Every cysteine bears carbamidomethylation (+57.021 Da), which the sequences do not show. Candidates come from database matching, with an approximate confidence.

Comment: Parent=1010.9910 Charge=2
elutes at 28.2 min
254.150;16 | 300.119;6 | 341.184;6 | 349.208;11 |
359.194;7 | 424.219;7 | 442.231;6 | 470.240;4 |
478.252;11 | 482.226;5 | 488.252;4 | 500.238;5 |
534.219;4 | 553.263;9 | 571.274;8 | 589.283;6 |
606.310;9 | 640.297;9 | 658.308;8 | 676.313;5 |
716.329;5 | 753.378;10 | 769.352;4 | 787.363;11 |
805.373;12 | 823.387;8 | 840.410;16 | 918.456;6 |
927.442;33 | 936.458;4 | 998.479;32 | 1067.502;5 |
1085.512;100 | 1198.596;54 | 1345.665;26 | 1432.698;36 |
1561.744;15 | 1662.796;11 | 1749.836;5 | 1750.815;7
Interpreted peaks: 254.150 b3-H2O, 341.184 b4-H2O, 349.208 y3, 359.194 b4, 442.231 b5-H2O, 478.252 y4, 571.274 b6-H2O, 589.283 b6, 606.310 y5, 658.308 b7-H2O, 676.313 b7, 753.378 y6, 805.373 b8-H2O, 823.387 b8, 840.410 y7, 918.456 b9-H2O, 927.442 y8, 998.479 y9, 1067.502 y10-H2O, 1085.512 y10, 1198.596 y11, 1345.665 y12, 1432.698 y13, 1561.744 y14, 1662.796 y15
Proposed peptide: ASLSTESFISASSFQETTK
Est. probability: 99%
PTMs: none; Molecular formula: C87H137N21O34; Theoretical neutral mass: 2019.9637 Da; Mass error: +1.9 ppm; Share of listed intensity explained: 84%; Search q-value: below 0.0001; Measured neutral mass: 2019.967 Da; Residues the ladder does not order: A1-S4, T17-K19

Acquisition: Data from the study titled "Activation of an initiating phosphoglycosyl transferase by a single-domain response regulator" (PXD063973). The specimen is from Myxococcus xanthus DK 1622. Cells grown exponentially in 1% CTT broth; whole-cell SLS lysis, trypsin digest and DIA, or biotin labelling, streptavidin pull-down and on-bead digest with DDA; nanoLC C18, Orbitrap Exploris 480, HCD. Sample conditions: strain: DK1622 background; material: cells. The protein sample was treated with trypsin for digestion. Precursors were fragmented using HCD; instrument: Orbitrap Exploris 480.